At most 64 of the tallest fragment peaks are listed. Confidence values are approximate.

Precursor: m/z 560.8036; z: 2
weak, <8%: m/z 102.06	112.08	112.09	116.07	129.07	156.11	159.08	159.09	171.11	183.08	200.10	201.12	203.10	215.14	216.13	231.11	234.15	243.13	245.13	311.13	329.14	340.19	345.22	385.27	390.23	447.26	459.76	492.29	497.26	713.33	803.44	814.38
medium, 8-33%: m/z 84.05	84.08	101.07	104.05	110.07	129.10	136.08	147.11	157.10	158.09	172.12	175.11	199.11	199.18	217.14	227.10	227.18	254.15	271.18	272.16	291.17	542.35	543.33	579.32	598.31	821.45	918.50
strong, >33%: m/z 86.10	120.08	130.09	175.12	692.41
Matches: {"TTPELSFAVR": "99%"}
Mods: none
Error: +0.2 ppm
Taxon: Staphylococcus aureus
Precursor neutral mass: 1119.593 Da
Residues whose order the peaks leave open: A8-V9
Identified fragments: 84.05 -> Imm-E-H2O; 86.10 -> Imm-L/I; 102.06 -> Imm-E; 112.09 -> Imm-R-NH3; 120.08 -> Imm-F; 158.09 -> y1-NH3; 171.11 -> internal-AV; 175.11 -> a2; 175.12 -> y1; 199.11 -> internal-TP; 201.12 -> internal-LS; 203.10 -> b2; 215.14 -> internal-EL-CO; 227.10 -> internal-PE; 243.13 -> internal-EL; 272.16 -> a3; 340.19 -> internal-PEL; 345.22 -> y3; 459.76 -> y8^2+; 492.29 -> y4; 579.32 -> y5; 692.41 -> y6; 803.44 -> y7-H2O; 821.45 -> y7; 918.50 -> y8
Probably co-isolated: MLEAQFFTDTGQHR, 3+, precursor 560.93. Ions: 245.13 -> b2; 497.26 -> y4; 598.31 -> y5; 713.33 -> y6; 814.38 -> y7

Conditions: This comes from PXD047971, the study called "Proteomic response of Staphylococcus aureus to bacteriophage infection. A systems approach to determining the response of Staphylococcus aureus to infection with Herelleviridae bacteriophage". Derived from Staphylococcus aureus. Experimental condition: strain: SA191REV (sequence type 239); material: cells; medium: LB. The proteins underwent trypsin digestion. Instrument for these spectra: Q Exactive HF.